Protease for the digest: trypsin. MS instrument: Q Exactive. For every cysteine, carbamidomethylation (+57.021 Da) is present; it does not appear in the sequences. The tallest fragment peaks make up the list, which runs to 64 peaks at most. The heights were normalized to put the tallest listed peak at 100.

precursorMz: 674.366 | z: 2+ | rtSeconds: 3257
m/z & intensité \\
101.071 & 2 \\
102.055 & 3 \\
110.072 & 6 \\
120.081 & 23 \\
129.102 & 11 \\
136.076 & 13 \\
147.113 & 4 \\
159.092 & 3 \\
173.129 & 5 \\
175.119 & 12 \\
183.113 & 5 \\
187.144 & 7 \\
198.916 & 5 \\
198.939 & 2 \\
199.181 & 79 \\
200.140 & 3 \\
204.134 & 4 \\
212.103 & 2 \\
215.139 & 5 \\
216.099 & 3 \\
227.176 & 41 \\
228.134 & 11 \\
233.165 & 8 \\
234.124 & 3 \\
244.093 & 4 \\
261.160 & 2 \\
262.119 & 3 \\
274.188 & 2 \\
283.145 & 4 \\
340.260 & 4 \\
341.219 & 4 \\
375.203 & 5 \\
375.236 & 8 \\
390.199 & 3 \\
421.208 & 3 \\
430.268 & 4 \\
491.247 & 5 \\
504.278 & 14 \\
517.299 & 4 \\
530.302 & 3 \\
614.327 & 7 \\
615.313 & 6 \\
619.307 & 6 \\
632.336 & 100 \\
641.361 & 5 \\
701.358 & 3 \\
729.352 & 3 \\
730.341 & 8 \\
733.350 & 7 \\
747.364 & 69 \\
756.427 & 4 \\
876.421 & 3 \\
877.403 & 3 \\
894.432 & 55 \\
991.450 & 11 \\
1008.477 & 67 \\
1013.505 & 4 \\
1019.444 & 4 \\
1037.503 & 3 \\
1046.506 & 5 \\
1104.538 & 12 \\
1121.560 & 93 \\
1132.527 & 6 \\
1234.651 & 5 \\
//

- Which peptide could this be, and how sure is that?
  * IILNFN(+0.98)QETVR | 99%

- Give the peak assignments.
  632.336  y5
1121.560  y9
199.181  a2
747.364  y6
1008.477  y8
894.432  y7
227.176  b2
120.081  imm(F)
504.278  y4
1104.538  y9-NH3
175.119  y1
228.134  int LN
991.450  y8-NH3
730.341  y6-NH3
375.236  y3
614.327  y5-H2O
615.313  y5-NH3
1234.651  y10
375.203  int LNF
244.093  int N(+0.98)Q
341.219  int ILN
340.260  b3
216.099  int N(+0.98)Q-CO
102.055  imm(E)
234.124  int NF-CO
877.403  y7-NH3
262.119  int NF
729.352  y6-H2O
876.421  y7-H2O
200.140  int LN-CO
274.188  y2
101.071  imm(Q)

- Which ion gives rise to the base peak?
  You are looking at y5 at m/z 632.336, which corresponds to the last 5 residues (QETVR), charge 1+.

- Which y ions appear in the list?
  y1, y2, y3, y4, y5, y6, y7, y8, y9 and y10.